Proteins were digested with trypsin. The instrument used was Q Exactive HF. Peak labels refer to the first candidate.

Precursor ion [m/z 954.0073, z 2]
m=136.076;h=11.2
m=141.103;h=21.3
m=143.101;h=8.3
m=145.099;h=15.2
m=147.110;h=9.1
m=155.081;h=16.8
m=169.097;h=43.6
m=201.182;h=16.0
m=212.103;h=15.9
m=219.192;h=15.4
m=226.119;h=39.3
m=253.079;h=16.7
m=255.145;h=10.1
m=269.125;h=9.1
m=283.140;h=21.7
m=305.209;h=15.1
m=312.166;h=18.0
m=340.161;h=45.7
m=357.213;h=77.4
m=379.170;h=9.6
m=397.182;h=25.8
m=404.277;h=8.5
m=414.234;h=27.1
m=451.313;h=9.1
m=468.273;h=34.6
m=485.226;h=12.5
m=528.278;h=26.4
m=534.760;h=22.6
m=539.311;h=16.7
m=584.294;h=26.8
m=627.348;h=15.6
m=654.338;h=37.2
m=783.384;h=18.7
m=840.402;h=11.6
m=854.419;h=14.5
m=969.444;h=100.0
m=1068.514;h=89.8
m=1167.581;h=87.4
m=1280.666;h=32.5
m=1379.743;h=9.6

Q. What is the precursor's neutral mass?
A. 1906.000 Da, from (m/z − 1.00728) × 2.

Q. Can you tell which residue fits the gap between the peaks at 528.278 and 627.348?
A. The interval measures 99.070 and matches valine (V), residue mass 99.068.

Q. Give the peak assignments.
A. {"357.213": "y4", "414.234": "y5", "528.278": "y7", "627.348": "y8", "468.273": "b1", "539.311": "b2", "654.338": "b3", "783.384": "b4", "854.419": "b5", "969.444": "b6", "1068.514": "b7", "1167.581": "b8", "1280.666": "b9", "1379.743": "b10", "141.103": "internal-PA-CO", "155.081": "internal-GP", "169.097": "internal-PA", "212.103": "internal-GGP", "226.119": "internal-GPA", "269.125": "internal-GGGP", "283.140": "internal-GGPA", "136.076": "immonium Y"}

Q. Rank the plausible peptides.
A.
* (itraq8)-YADEADVVIVGGGPAGL, probability 99%

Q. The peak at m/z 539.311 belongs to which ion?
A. Ion b2 is the peak at m/z 539.311: the first 2 residues (YA), charge 1+.

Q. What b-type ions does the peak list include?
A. b1, b2, b3, b4, b5, b6, b7, b8, b9 and b10.

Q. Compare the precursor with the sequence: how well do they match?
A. The error is +0.5 ppm relative to the theoretical m/z of 954.0068.

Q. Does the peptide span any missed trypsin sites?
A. It has none.